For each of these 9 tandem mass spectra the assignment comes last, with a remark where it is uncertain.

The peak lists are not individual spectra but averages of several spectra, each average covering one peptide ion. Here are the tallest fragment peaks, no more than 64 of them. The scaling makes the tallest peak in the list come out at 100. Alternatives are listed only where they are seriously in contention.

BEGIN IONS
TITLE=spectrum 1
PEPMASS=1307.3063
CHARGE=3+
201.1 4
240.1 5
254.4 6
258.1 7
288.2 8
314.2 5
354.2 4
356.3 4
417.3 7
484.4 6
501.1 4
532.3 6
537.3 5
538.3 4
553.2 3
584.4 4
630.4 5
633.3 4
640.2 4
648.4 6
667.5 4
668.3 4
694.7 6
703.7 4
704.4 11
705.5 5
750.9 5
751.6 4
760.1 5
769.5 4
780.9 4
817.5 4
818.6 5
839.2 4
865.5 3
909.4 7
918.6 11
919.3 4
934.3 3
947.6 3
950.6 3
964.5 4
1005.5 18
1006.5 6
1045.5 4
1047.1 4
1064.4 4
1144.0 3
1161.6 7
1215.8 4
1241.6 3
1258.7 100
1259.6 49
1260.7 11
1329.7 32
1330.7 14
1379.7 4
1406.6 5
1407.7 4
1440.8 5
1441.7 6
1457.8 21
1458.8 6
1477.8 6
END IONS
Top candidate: QEPTDTPVSHDDTIVVTAAEQN(deam)LQAPGVSTITADEIR (prob. 0.90)
Protein: Ferrienterobactin receptor (fepA, P05825)
Organism: Escherichia coli
Marked peaks:
1258.7	y12
1259.6	y12 M+1
1329.7	y13
1457.8	y14
1005.5	y9
1330.7	y13 M+1
704.4	y6
918.6	y8 or b17++
288.2	y2
258.1	b2
417.3	y3
1161.6	y11
1006.5	y9 M+1
532.3	y4
1441.7	y14-NH3 M+1
1458.8	y14 M+1
1440.8	y14-NH3
1406.6	b13-NH3
240.1	b2-H2O
705.5	y6 M+1
817.5	y7
1407.7	b13-NH3 M+1
1241.6	y12-NH3

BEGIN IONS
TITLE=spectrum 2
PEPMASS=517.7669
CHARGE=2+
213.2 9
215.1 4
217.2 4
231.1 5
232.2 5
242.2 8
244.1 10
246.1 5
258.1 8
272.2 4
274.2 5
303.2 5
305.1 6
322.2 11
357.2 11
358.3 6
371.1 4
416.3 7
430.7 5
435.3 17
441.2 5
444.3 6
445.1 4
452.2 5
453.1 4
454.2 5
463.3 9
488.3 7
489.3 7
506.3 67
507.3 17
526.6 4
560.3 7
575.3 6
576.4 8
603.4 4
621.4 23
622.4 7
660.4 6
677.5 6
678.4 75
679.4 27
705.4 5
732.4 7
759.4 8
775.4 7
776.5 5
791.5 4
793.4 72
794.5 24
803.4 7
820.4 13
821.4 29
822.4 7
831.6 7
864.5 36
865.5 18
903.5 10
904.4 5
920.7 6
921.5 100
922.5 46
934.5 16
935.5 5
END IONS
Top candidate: LGADGN(deam)ALFR (prob. 0.99)
Protein: Succinate--CoA ligase [ADP-forming] subunit beta (sucC, P0A836)
Organism: Escherichia coli
Marked peaks:
921.5	y9
678.4	y6
793.4	y7
506.3	y4
922.5	y9 M+1
864.5	y8
679.4	y6 M+1
794.5	y7 M+1
621.4	y5
865.5	y8 M+1
435.3	y3
507.3	y4 M+1
322.2	y2
357.2	b4
903.5	y9-H2O
242.2	b3
775.4	y7-H2O
488.3	y4-H2O
622.4	y5 M+1
660.4	y6-H2O

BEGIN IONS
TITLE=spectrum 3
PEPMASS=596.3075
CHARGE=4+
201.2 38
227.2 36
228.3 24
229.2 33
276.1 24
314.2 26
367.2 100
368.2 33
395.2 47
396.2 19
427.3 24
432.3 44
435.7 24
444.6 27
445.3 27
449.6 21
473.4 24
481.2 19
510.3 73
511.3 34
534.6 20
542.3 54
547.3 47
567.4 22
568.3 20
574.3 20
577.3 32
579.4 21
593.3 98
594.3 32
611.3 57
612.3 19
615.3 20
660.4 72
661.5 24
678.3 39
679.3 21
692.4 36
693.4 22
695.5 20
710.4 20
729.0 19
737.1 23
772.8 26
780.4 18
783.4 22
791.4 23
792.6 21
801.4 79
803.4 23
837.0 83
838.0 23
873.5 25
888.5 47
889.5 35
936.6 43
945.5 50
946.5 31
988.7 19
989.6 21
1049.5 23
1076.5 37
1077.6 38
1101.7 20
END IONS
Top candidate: QVC(cam)NLADPVGQVIDGGVLDSGLR (prob. 0.90)
Protein: Gamma-glutamyl phosphate reductase (proA, P07004)
Organism: Escherichia coli
Marked peaks:
801.4	b7
660.4	y6
547.3	y5
432.3	y4
873.5	y9
661.5	y6 M+1
791.4	y16++
783.4	b7-H2O
615.3	b5
1101.7	y11
988.7	y10

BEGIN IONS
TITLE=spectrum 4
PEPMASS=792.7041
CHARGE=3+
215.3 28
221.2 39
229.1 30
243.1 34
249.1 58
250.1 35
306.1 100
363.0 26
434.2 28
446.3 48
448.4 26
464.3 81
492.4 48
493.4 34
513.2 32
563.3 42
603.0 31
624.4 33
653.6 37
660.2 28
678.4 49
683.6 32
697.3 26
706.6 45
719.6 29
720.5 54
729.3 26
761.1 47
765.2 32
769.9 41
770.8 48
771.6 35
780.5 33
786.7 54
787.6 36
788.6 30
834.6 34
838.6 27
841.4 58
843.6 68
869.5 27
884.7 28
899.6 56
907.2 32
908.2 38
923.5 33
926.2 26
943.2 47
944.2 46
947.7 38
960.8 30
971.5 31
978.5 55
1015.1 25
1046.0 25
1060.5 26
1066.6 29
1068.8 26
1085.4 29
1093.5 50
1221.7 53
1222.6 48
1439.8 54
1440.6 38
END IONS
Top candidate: Q(pyro)HGWAQFVSMQDHYNLIYR (prob. 0.99)
Protein: 1-deoxyxylulose-5-phosphate synthase YajO (yajO, P77735)
Organism: Escherichia coli
Marked peaks:
306.1	b3
843.6	y13++
249.1	b2
841.4	y6
978.5	y7
1439.8	y11
786.7	precursor-H2O+++
720.5	y11++
1221.7	y9
1093.5	y8
678.4	y5
1222.6	y9 M+1
943.2	y15++
563.3	b5
769.9	y12++
221.2	a2
1440.6	y11 M+1
907.2	b15++
434.2	y3-NH3

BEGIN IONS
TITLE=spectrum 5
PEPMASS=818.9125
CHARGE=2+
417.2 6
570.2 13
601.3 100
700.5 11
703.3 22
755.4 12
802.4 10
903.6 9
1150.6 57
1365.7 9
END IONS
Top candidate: LASNTTFTVTPDANGK (prob. 0.60)
Marked peaks:
601.3	y6
1150.6	y11
570.2	b6-H2O
1365.7	y13

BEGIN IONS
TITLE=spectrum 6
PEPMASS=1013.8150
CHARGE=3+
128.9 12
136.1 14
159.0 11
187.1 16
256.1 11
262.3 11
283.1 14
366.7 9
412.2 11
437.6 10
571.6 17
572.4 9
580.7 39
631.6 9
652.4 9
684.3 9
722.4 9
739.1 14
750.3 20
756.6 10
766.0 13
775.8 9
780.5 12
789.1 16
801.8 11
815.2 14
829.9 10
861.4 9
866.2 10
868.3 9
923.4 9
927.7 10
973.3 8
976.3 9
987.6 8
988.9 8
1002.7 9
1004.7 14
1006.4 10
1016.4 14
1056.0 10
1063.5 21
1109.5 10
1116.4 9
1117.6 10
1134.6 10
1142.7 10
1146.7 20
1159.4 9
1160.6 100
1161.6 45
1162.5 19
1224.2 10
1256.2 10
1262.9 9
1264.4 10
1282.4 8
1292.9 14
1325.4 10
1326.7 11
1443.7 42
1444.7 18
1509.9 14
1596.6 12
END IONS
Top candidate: KELTVIGSWMNYSSPWPGQEWETASR (prob. 0.90)
Protein: Galactitol 1-phosphate 5-dehydrogenase (gatD, P0A9S3)
Organism: Escherichia coli
Marked peaks:
1160.6	y10
1161.6	y10 M+1
1443.7	y12
580.7	y10++
1063.5	y9
1444.7	y12 M+1
1004.7	y17-H2O++
136.1	imm. Y
1509.9	b13
766.0	y13++
1596.6	b14
159.0	imm. W
262.3	y2
1006.4	y8
1117.6	a10
722.4	y12++
684.3	b6
861.4	y7-NH3
988.9	b17++

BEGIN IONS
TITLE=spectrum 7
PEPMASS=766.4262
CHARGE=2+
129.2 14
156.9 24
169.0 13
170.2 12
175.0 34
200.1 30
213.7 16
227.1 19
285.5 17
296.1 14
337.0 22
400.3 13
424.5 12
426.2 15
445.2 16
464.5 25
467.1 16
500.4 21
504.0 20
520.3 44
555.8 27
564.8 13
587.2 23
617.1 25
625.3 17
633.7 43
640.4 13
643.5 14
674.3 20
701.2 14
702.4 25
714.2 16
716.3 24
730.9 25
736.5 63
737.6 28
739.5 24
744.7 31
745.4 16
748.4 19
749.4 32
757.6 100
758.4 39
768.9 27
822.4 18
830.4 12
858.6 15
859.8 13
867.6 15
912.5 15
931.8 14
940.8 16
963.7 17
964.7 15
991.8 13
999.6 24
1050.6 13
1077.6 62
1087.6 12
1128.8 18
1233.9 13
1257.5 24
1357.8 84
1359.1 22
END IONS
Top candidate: AQVRPLAVGVHNDR (prob. 0.99)
Protein: Bifunctional aspartokinase/homoserine dehydrogenase 2 (metL, P00562)
Organism: Escherichia coli
Marked peaks:
757.6	precursor-H2O++
1357.8	b13
736.5	b7
1077.6	y10
758.4	precursor-NH3++
175.0	y1
200.1	b2
737.6	b7 M+1
730.9	y13++
1128.8	b11
867.6	y8
640.4	y5

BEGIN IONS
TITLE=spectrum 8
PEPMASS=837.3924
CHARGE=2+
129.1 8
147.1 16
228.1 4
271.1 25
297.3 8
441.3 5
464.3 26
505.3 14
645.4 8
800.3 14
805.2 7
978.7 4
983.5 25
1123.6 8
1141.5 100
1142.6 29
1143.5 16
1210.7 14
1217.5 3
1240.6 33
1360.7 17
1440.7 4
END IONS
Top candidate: AAQYVASHPGEVC(mmts)PAK (prob. 0.90)
Protein: Alkyl hydroperoxide reductase C (ahpC, P0AE08)
Organism: Escherichia coli
Marked peaks:
1141.5	y11
1240.6	y12
1142.6	y11 M+1
464.3	y4
271.1	b3
983.5	y9
147.1	y1
1210.7	b12
800.3	a8
505.3	a5
129.1	y1-H2O
297.3	y3-H2O
1123.6	y11-H2O

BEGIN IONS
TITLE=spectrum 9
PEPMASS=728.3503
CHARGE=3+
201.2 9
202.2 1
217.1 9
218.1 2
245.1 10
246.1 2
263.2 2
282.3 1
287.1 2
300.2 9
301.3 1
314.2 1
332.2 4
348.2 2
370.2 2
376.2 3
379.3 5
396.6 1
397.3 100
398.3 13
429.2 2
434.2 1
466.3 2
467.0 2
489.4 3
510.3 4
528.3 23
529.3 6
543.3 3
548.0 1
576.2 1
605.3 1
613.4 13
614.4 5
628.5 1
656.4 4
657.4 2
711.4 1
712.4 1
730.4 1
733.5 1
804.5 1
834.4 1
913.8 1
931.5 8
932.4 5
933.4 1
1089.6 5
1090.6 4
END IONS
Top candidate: RDSLAIFGNDYPTEDGTGVR (prob. 0.90)
Protein: UDP-glucose 4-epimerase (galE, P09147)
Organism: Escherichia coli
Marked peaks:
245.1	y5++
931.5	y9
1089.6	b10
932.4	y9 M+1
656.4	b6
1090.6	b10 M+1
489.4	y5
543.3	b5
466.3	y9++
657.4	b6 M+1

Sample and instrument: Taxon: Escherichia coli. Ion dissociation was performed by HCD. Fragments were measured at unit resolution, so match them within 0.5 m/z.